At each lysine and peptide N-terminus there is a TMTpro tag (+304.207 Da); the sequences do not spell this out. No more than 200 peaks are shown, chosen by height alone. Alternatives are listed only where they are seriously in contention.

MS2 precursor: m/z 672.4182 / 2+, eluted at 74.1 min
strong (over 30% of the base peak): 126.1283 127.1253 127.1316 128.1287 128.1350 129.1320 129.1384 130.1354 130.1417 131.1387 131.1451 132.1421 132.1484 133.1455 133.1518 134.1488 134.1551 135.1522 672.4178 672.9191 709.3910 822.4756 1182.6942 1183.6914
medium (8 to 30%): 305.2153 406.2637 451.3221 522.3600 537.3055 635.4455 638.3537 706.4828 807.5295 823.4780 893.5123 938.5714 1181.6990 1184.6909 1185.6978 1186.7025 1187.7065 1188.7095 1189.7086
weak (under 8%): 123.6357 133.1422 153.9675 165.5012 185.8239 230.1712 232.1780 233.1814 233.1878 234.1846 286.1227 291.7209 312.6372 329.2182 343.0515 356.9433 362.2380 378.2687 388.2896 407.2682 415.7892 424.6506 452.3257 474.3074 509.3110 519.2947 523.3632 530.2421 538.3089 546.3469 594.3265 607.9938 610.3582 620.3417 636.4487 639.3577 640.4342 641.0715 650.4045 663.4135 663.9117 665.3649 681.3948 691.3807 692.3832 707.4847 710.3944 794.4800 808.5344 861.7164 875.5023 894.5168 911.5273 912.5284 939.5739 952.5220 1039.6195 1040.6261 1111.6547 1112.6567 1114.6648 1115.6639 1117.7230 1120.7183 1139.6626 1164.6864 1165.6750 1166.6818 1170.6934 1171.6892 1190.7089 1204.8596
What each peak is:
y1: 451.32
y2: 522.36
y3: 635.45
y4: 706.48
y5: 807.53
y6: 938.57
b1: 406.26
b2: 537.31
b3: 638.35
b4: 709.39
b5: 822.48
b6: 893.51
b2-H2O: 519.29
b3-H2O: 620.34
b4-H2O: 691.38
b6-H2O: 875.50
a1: 378.27
a2: 509.31
a3: 610.36
a4: 681.39
a5: 794.48
prec-H2O(2+): 663.41
prec(2+): 672.42
tag ion: 305.22
tag reporter: 126.13
tag reporter: 127.13
tag reporter: 127.13
tag reporter: 128.13
tag reporter: 128.14
tag reporter: 129.13
tag reporter: 129.14
tag reporter: 130.14
tag reporter: 130.14
tag reporter: 131.14
tag reporter: 131.15
tag reporter: 132.14
tag reporter: 132.15
tag reporter: 133.14
tag reporter: 133.15
tag reporter: 133.15
tag reporter: 134.15
tag reporter: 134.16
tag reporter: 135.15
b1 isotope: 407.27
y1 isotope: 452.33
y2 isotope: 523.36
b2 isotope: 538.31
y3 isotope: 636.45
b3 isotope: 639.36
prec-H2O(2+) isotope: 663.91
prec(2+) isotope: 672.92
b4-H2O isotope: 692.38
y4 isotope: 707.48
b4 isotope: 710.39
y5 isotope: 808.53
b5 isotope: 823.48
b6 isotope: 894.52
y6 isotope: 939.57
Proposed sequence: TMTALAK 0.99
Molecular formula: C47[13C]14H108N10[15N]4O16S | Monoisotopic mass: 1342.8140 Da | Bond coverage: 6 of 6 | Measured neutral mass: 1342.822 Da | Order not fixed by the main ion series: none

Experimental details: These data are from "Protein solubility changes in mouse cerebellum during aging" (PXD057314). Taxonomy: Mus musculus. Sample conditions: run type: fraction series; material: cerebellum; fraction: 20. The enzyme used for digestion was trypsin. Instrument: Orbitrap Exploris 480 (fragmentation by HCD).